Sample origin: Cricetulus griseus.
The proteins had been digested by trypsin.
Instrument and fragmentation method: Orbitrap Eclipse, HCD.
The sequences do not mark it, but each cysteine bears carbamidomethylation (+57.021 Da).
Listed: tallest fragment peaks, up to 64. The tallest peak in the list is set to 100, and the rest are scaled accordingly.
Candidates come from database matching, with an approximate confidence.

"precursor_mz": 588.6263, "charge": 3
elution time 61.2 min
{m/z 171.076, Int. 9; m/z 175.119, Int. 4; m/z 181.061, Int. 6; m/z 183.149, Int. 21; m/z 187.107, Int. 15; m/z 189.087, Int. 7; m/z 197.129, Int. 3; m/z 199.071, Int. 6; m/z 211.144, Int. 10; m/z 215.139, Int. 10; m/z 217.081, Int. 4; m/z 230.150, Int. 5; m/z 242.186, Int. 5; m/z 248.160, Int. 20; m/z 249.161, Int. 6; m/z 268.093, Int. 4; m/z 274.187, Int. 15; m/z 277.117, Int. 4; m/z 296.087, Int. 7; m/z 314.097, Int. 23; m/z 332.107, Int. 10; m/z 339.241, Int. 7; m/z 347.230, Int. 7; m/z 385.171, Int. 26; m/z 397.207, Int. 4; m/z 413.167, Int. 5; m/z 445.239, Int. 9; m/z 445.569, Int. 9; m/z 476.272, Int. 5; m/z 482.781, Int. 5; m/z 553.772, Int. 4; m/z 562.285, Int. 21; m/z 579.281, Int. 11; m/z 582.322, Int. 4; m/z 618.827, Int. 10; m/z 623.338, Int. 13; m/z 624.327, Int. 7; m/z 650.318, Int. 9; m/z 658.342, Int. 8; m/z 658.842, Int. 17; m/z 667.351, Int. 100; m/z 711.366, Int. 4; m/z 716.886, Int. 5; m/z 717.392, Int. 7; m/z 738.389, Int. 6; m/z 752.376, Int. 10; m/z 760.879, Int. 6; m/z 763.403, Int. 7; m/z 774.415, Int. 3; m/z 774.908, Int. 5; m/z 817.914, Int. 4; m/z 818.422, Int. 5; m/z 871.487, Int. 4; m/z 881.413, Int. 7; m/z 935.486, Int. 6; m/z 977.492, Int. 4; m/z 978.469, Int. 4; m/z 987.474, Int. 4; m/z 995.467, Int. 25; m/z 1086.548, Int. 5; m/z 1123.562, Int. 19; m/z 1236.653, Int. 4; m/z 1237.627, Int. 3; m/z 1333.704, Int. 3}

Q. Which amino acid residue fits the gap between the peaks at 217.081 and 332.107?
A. They sit 115.026 apart, and that matches aspartate (D) (residue mass 115.027).

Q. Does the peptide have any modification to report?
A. No, none to report.

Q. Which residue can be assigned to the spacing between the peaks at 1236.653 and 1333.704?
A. Observed 97.051, residue mass 97.053, matched to proline (P).

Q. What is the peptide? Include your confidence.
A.
1) ESDVPLKNEEFEVTK [near certain]

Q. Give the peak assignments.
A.
ion	m/z
y11^2+	667.35
y8	995.47
b3-H2O	314.10
PL-CO internal	183.15
y9^2+	562.29
y2	248.16
y9	1123.56
y11-NH3^2+	658.84
y5	623.34
b3	332.11
PL internal	211.14
y10^2+	618.83
y6	752.38
y11-H2O^2+	658.34
a2	189.09
y12^2+ iso1	717.39
y3	347.23
PLK internal	339.24
y7	881.41
b2-H2O	199.07
b4-H2O	413.17
y12^2+	716.89
y2-H2O	230.15
y4	476.27
y14^2+ iso1	818.42
LK internal	242.19
PLKNEE internal	711.37
y9-NH3^2+	553.77
PLKNE internal	582.32
EF internal	277.12
y14^2+	817.91
b2	217.08
y10	1236.65
VP internal	197.13
y11	1333.70

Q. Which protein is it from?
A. Myeloid-derived growth factor isoform X1 (Mydgf, A0A9J7G267), residues 124 to 138; the same sequence is also encoded elsewhere (other genes: 1).

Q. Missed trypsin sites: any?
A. 1, on the C-terminal side of K7.

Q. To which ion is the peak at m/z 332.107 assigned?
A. The ion at m/z 332.107 is b3, corresponding to the first 3 residues (ESD), charge 1+.

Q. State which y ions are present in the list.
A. y2, y3, y4, y5, y6, y7, y8, y9, y10, y11, y12 and y14.